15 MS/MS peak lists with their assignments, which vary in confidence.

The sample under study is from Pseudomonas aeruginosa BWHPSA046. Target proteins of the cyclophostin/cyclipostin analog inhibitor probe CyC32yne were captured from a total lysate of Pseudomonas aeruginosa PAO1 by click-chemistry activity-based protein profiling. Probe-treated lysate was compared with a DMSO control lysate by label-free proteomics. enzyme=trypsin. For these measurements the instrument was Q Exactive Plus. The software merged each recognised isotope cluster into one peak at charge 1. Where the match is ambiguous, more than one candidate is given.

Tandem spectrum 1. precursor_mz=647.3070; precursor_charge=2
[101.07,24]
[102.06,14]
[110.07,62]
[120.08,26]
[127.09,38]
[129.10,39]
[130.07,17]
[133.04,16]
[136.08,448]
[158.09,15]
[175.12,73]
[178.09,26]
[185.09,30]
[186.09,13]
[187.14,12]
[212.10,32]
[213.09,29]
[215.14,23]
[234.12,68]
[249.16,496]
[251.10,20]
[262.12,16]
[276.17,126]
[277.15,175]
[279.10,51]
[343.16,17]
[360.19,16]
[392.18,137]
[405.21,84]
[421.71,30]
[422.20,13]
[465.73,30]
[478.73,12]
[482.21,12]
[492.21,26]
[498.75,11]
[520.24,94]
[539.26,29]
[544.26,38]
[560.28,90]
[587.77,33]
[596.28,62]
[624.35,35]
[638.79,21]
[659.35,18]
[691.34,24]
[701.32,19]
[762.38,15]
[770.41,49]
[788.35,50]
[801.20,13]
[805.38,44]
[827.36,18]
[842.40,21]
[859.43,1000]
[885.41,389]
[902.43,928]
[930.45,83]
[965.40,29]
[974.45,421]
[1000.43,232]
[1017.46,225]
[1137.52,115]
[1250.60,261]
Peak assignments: {"immonium E": 102.06, "immonium Y": 136.08, "y1-NH3": 158.09, "y1": 175.12, "int(DP-CO)": 185.09, "int(PN)": 212.10, "int(DP)": 213.09, "a2": 249.16, "int(YD-CO)": 251.10, "y2": 276.17, "b2": 277.15, "int(YD)": 279.10, "b3": 392.18, "y3": 405.21, "y4": 520.24, "parent-NH3^2": 638.79, "y5": 691.34, "y6-NH3": 788.35, "y6": 805.38, "y7-NH3": 885.41, "y7": 902.43, "b8-H2O": 1000.43, "y8": 1017.46}
Interpretation: LYDPNK[+43.0058]DETR [0.90]

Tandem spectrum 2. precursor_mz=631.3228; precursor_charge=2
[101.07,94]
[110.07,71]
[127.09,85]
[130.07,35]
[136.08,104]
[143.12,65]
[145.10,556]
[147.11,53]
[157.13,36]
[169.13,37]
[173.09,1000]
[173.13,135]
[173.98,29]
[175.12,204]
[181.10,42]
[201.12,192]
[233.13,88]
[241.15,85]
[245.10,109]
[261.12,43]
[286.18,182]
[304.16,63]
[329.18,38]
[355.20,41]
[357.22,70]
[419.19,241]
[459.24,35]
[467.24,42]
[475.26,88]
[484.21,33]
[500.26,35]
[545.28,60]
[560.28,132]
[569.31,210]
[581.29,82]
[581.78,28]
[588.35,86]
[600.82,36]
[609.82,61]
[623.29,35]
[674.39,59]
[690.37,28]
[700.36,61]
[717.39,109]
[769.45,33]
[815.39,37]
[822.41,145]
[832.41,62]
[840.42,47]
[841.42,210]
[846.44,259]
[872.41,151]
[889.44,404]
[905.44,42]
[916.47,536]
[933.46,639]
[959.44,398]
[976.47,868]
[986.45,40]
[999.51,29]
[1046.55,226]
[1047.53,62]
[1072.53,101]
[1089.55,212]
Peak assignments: {"a2": 145.10, "b2": 173.09, "int(LS-CO)": 173.13, "y1": 175.12, "int(LS)": 201.12, "b3": 286.18, "y2": 304.16, "int(ALSG)": 329.18, "b4-H2O": 355.20, "y3": 475.26, "y9^2": 545.28, "y4": 588.35, "y5-NH3": 700.36, "y5": 717.39, "y6-NH3": 815.39, "y7-NH3": 872.41, "y7": 889.44, "y8-NH3": 959.44, "y8": 976.47, "y9-NH3": 1072.53, "y9": 1089.55}
Interpretation: TALSGDELK[+43.0058]ER [0.90]

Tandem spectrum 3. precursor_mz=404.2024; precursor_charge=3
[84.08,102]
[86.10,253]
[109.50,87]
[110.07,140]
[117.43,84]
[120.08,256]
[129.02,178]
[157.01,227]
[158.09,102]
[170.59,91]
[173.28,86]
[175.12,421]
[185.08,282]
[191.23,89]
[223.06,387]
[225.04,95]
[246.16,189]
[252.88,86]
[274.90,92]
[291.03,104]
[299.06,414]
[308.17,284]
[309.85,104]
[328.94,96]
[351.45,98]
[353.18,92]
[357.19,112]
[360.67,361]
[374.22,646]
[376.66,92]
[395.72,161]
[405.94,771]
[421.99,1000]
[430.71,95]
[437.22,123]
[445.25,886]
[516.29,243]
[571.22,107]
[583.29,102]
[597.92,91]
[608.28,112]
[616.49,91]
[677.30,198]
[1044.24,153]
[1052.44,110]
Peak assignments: {"immonium L/I": 86.10, "immonium H": 110.07, "y1-NH3": 158.09, "y1": 175.12, "y2": 246.16, "b2": 308.17, "y3-NH3": 357.19, "y3": 374.22, "b3": 437.22, "y4": 445.25, "y5": 516.29, "b6": 608.28, "b7-H2O": 677.30}
Interpretation: IH[+57.0215]EGGGSAAQAR [0.45] or [+57.0215]-IHEGGGSAAQAR [0.30] or other [0.25]
Too few site-determining ions to place the modification firmly.

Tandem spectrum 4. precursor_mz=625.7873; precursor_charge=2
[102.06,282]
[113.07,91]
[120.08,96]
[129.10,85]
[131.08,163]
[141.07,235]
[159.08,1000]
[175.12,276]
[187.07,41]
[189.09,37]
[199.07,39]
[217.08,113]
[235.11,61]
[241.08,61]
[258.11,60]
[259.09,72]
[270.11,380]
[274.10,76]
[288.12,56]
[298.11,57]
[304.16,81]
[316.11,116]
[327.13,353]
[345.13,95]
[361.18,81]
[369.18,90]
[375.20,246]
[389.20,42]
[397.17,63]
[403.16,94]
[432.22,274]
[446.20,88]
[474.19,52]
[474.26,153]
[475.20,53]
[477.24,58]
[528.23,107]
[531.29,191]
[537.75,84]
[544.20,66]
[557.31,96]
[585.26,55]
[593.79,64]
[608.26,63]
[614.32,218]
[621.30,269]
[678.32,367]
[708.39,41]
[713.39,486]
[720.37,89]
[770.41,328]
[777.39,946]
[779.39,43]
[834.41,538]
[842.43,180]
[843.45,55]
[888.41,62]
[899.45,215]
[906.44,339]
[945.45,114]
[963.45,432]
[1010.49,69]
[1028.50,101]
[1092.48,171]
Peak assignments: {"immonium E": 102.06, "a2": 131.08, "b2-H2O": 141.07, "b2": 159.08, "y1": 175.12, "int(SE-CO)": 189.09, "int(SE-H2O)": 199.07, "int(SE)": 217.08, "b3-H2O": 270.11, "b3": 288.12, "int(EE[+57.0215]-H2O)": 298.11, "y2": 304.16, "int(EE[+57.0215])": 316.11, "y3": 375.20, "y7^2": 389.20, "y4": 474.26, "y9-H2O^2": 537.75, "y5-CH4SO": 557.31, "parent-CH4SO^2": 593.79, "y5": 621.30, "y7-CH4SO": 713.39, "y6": 720.37, "y7": 777.39, "y8-CH4SO": 899.45, "y8-H2O": 945.45, "y8": 963.45, "y9-CH4SO": 1028.50}
Interpretation: ASEE[+57.0215]GVM[+15.9949]VAER [0.40] or ASEEGVM[+15.9949]VAE[+57.0215]R [0.30] or other [0.30]
Too few site-determining ions to place the modification firmly.

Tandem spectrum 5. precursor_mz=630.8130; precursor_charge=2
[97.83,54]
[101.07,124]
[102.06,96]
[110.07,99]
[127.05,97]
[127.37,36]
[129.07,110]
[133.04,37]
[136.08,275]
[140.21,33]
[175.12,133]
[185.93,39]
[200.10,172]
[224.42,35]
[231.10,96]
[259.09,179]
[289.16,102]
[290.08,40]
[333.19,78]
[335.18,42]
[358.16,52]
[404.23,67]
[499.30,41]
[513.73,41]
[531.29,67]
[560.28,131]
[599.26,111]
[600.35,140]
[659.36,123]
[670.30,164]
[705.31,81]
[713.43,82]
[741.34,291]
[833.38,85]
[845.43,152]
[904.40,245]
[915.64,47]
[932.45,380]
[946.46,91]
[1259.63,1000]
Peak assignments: {"a2": 101.07, "immonium E": 102.06, "b2": 129.07, "y1": 175.12, "b3": 200.10, "y2": 289.16, "y4": 531.29, "y5": 659.36, "y6": 845.43, "y7": 932.45}
Interpretation: GAAQSWQLENR as its M+1 isotope [0.99]

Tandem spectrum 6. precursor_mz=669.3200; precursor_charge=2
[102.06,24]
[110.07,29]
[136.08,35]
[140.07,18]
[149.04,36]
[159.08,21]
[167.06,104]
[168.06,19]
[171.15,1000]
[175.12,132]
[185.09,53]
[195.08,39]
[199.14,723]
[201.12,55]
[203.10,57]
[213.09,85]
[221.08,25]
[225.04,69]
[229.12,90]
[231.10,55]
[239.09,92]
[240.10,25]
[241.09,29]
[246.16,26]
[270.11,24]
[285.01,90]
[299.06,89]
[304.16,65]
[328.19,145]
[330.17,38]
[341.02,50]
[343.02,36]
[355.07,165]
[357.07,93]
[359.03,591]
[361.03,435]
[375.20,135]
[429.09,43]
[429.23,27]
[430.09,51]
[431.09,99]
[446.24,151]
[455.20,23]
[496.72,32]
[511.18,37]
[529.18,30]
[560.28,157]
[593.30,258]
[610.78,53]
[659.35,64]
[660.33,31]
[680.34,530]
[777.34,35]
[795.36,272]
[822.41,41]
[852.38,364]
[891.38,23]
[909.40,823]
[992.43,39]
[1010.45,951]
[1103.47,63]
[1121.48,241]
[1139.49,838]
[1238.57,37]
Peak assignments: {"immonium E": 102.06, "int(TG)": 159.08, "a2": 171.15, "y1": 175.12, "b2": 199.14, "int(VE-CO)": 201.12, "int(ET-CO)": 203.10, "int(ET-H2O)": 213.09, "int(VE)": 229.12, "int(ET)": 231.10, "y2": 304.16, "b3": 328.19, "int(VET)": 330.17, "y3": 375.20, "b4": 429.23, "y4": 446.24, "y9^2": 455.20, "y10-H2O^2": 496.72, "y5": 593.30, "y12-H2O^2": 610.78, "y6": 680.34, "y7": 795.36, "y8": 852.38, "y9": 909.40, "y10-H2O": 992.43, "y10": 1010.45, "y11-H2O": 1121.48, "y11": 1139.49, "y12": 1238.57}
Interpretation: VVETGGN[+0.9840]SFAAER [0.99]

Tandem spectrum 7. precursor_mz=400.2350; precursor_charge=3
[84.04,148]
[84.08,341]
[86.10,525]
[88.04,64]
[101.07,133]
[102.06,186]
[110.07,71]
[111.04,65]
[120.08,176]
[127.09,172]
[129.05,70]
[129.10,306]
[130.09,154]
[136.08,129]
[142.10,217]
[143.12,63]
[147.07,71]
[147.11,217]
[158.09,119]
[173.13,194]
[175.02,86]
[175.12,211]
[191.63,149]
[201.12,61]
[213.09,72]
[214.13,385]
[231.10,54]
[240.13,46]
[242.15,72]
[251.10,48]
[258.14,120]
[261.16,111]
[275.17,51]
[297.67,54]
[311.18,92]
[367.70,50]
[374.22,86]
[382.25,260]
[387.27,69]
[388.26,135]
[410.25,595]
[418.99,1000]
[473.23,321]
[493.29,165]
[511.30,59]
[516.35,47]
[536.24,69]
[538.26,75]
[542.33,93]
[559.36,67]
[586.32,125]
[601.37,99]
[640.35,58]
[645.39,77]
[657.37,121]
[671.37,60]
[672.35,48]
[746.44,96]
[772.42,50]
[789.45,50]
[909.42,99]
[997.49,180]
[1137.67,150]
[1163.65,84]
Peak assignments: {"immonium E-H2O": 84.04, "immonium K-NH3": 84.08, "immonium L/I": 86.10, "immonium Q": 101.07, "immonium E": 102.06, "y1-H2O": 129.10, "y1-NH3": 130.09, "y1": 147.11, "y2-NH3": 258.14, "y2": 275.17, "b3": 311.18, "a4": 382.25, "y3": 388.26, "b4": 410.25, "y8^2": 493.29, "b5": 511.30, "y4-NH3": 542.33, "y4": 559.36, "b6": 640.35, "y5-NH3": 671.37, "y6-NH3": 772.42, "y6": 789.45}
Interpretation: RGPVTEK[+43.0058]LQK [0.90]

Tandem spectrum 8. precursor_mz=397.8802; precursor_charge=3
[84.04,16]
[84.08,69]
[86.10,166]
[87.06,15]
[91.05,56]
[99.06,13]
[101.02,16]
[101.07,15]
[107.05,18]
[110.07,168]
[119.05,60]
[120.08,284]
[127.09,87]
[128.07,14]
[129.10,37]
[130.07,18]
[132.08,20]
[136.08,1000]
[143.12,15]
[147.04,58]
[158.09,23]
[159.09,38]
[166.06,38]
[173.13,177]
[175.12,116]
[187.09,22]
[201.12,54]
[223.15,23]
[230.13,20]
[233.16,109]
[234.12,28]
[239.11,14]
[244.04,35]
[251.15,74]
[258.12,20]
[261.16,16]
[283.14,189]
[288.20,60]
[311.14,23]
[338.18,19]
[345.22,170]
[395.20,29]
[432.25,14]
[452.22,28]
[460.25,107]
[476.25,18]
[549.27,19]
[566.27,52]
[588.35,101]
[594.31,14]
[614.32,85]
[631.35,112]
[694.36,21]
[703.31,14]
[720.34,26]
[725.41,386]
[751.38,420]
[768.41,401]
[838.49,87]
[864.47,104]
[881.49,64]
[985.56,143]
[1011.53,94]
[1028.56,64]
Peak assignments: {"immonium L/I": 86.10, "immonium H": 110.07, "immonium F": 120.08, "immonium Y": 136.08, "y1-NH3": 158.09, "y1": 175.12, "int(IH-CO)": 223.15, "int(FI-CO)": 233.16, "int(IH)": 251.15, "int(FI)": 261.16, "a2": 283.14, "y2": 288.20, "b2": 311.14, "y3": 345.22, "y7-H2O^2": 432.25, "y4": 460.25, "y5-NH3": 614.32, "y5": 631.35, "y6-NH3": 751.38, "y6": 768.41, "y7-NH3": 864.47, "y7": 881.49, "y8-NH3": 1011.53, "y8": 1028.56}
Interpretation: YFIHK[+43.0058]DGIR [0.90]

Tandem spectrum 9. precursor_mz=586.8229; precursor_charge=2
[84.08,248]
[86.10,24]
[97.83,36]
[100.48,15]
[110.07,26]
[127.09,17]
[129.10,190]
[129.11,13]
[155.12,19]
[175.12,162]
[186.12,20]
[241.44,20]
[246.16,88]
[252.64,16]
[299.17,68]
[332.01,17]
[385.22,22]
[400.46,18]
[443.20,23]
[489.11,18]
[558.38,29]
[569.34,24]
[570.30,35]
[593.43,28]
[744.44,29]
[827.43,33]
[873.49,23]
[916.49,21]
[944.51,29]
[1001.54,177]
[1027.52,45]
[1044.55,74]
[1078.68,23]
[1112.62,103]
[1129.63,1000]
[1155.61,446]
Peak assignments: {"immonium K-NH3": 84.08, "immonium L/I": 86.10, "y1": 175.12, "b2": 186.12, "y6-H2O^2": 385.22, "y4": 558.38, "b8": 827.43, "y7": 916.49, "y9-NH3": 1027.52, "y9": 1044.55}
Interpretation: KGAENDLVK[+43.0058]R [0.40] or other [0.60]

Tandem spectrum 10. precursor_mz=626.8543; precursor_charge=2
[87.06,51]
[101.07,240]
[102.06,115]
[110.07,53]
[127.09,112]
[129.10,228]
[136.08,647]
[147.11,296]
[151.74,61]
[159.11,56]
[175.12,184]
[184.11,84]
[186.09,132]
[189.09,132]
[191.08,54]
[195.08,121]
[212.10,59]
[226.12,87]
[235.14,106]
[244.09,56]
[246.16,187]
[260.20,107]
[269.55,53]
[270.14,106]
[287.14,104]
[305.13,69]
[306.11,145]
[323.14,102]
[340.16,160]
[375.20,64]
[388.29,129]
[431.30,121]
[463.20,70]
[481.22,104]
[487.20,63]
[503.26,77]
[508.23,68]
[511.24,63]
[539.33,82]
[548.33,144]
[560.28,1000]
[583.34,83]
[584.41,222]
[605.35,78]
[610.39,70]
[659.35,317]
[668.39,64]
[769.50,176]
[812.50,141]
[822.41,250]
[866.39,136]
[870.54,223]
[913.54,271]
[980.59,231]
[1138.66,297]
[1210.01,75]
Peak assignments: {"a1": 87.06, "immonium Q": 101.07, "y1-H2O": 129.10, "y1": 147.11, "a2": 184.11, "b2-NH3": 195.08, "b2": 212.10, "y2": 260.20, "int(QTG)": 287.14, "b3-NH3": 323.14, "b3": 340.16, "y3": 431.30, "y5-NH3": 610.39, "y7": 812.50, "b8": 822.41, "y8": 913.54, "y10": 1138.66}
Interpretation: NPQTGQPVK[+43.0058]IK [0.40] or [+43.0058]-NPQTGQPVKIK [0.05] or other [0.55]
Too few site-determining ions to place the modification firmly.

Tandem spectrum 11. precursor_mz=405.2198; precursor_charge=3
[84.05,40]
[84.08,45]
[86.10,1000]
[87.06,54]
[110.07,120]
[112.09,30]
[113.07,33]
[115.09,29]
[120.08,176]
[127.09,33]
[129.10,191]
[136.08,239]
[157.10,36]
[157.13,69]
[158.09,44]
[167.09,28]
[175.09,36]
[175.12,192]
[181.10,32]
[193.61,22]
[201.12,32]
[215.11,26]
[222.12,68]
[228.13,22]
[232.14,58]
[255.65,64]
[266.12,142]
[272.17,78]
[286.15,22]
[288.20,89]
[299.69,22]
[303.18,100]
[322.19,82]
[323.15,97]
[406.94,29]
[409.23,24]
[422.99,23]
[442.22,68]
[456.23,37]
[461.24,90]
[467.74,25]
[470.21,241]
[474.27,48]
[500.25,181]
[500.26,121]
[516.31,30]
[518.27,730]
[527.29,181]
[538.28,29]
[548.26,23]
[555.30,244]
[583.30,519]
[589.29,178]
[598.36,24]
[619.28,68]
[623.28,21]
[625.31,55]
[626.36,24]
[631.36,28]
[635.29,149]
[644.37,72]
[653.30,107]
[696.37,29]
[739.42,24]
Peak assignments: {"immonium L/I": 86.10, "immonium H": 110.07, "immonium R-NH3": 112.09, "immonium F": 120.08, "y1-NH3": 158.09, "y1": 175.12, "y4-H2O^2": 193.61, "y2-NH3": 215.11, "y5-H2O^2": 222.12, "int(IGG)": 228.13, "y2": 232.14, "b2": 266.12, "y3-NH3": 286.15, "y3": 303.18, "b3": 323.15, "y5": 461.24, "b4": 470.21, "y6-H2O": 500.26, "y6": 518.27, "a5": 555.30, "b5": 583.30, "y7": 631.36}
Interpretation: [+57.0215]-AHGFLIGGTAGR [0.35] or AH[+57.0215]GFLIGGTAGR [0.35] or other [0.30]
Too few site-determining ions to place the modification firmly.

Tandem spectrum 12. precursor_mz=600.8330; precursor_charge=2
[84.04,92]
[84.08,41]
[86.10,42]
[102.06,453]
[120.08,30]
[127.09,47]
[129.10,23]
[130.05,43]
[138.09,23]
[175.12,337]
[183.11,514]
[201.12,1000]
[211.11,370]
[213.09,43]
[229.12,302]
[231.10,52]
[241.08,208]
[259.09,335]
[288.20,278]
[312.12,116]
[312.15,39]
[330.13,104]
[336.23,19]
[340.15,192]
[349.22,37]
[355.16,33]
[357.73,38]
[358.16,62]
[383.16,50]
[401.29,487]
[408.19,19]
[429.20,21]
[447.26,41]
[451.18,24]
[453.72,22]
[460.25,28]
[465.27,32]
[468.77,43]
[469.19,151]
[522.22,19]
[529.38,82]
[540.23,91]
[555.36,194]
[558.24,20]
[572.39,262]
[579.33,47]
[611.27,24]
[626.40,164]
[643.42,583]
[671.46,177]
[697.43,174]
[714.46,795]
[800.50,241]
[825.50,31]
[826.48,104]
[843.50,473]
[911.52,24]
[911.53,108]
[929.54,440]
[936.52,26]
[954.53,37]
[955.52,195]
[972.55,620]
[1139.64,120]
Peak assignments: {"immonium E-H2O": 84.04, "immonium L/I": 86.10, "a1": 102.06, "y1": 175.12, "a2": 201.12, "b2-H2O": 211.11, "b2": 229.12, "int(EE-CO)": 231.10, "int(EE-H2O)": 241.08, "int(EE)": 259.09, "y2": 288.20, "int(EEA-H2O)": 312.12, "int(EEA)": 330.13, "b3-H2O": 340.15, "y6-NH3^2": 349.22, "y6^2": 357.73, "b3": 358.16, "y3": 401.29, "int(VEEA)": 429.20, "b4-H2O": 469.19, "b5-H2O": 540.23, "y4-NH3": 555.36, "b5": 558.24, "y4": 572.39, "b6-H2O": 611.27, "y5-NH3": 626.40, "y5": 643.42, "y6-NH3": 697.43, "y6": 714.46, "y7-H2O": 825.50, "y7-NH3": 826.48, "y7": 843.50, "y8-H2O": 954.53, "y8-NH3": 955.52, "y8": 972.55}
Interpretation: EVEEAAK[+43.0058]LLR [0.90]

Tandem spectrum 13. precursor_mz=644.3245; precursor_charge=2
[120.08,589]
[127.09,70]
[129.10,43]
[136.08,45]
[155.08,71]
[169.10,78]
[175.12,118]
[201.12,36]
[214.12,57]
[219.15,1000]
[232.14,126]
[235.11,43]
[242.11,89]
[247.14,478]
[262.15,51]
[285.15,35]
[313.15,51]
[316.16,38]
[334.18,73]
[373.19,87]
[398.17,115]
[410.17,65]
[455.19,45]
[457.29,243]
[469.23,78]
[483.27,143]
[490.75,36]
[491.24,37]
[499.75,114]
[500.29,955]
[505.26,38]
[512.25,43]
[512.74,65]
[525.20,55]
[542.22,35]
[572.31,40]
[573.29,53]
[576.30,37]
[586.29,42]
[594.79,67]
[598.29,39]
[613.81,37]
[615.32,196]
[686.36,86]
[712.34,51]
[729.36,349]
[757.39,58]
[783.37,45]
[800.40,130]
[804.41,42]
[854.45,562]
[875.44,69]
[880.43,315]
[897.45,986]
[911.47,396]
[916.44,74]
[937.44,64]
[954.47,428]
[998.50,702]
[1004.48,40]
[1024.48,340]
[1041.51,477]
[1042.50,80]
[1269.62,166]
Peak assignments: {"immonium F": 120.08, "int(GP-CO)": 127.09, "int(GP)": 155.08, "int(PA)": 169.10, "y1": 175.12, "a2": 219.15, "y2": 232.14, "int(FS)": 235.11, "int(SGP)": 242.11, "b2": 247.14, "int(SGPA)": 313.15, "b3-H2O": 316.16, "b3": 334.18, "b4-H2O": 373.19, "int(PAND)": 398.17, "y9-NH3^2": 469.23, "y4-NH3": 483.27, "y4": 500.29, "y10-H2O^2": 512.25, "y10-NH3^2": 512.74, "y11^2": 594.79, "y5-NH3": 598.29, "y5": 615.32, "y6-NH3": 712.34, "y6": 729.36, "y7-NH3": 783.37, "y7": 800.40, "y8-NH3": 880.43, "y8": 897.45, "y9-NH3": 937.44, "y9": 954.47, "y10-NH3": 1024.48, "y10": 1041.51}
Interpretation: VFSGPANDPK[+43.0058]GR [0.90]

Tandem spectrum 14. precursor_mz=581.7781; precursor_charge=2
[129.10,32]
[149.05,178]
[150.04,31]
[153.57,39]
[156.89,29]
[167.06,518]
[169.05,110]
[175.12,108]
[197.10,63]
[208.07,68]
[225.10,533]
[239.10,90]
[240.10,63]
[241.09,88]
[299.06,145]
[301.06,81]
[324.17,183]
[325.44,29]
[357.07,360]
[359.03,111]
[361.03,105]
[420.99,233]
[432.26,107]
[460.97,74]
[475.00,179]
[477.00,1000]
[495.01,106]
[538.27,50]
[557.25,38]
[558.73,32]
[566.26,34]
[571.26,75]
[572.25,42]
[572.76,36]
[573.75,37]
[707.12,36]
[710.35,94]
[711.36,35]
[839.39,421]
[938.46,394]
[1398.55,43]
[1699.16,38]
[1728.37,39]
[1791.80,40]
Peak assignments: {"y1": 175.12, "a2": 197.10, "b2": 225.10, "b3": 324.17, "y4": 432.26, "y9^2": 538.27, "y6": 710.35, "y7": 839.39, "y8": 938.46}
Interpretation: SHVEYDSAVR [0.99]

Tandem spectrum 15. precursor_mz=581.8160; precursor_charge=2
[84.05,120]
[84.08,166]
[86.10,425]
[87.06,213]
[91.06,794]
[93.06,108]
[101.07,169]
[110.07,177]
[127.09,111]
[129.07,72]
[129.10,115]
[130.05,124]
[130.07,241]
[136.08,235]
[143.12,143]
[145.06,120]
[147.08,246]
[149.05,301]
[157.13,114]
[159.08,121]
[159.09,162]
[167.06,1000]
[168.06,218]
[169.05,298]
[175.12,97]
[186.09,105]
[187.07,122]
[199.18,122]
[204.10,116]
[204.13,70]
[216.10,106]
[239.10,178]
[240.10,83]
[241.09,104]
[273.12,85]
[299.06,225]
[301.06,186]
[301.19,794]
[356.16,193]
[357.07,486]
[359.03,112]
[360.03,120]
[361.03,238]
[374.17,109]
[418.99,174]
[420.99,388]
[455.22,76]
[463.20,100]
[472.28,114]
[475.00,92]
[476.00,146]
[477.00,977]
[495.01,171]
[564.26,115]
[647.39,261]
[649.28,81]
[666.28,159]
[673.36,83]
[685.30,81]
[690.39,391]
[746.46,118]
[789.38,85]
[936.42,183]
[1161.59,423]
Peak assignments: {"immonium K-NH3": 84.08, "immonium N": 87.06, "y1-H2O": 129.10, "b2": 159.08, "y2": 204.13, "b3": 273.12, "y3": 301.19, "b4-H2O": 356.16, "b4": 374.17, "b5-H2O": 455.22, "y4": 472.28, "y6": 690.39}
Interpretation: ASNTVAFK[+43.0058]PGK [0.40] or other [0.60]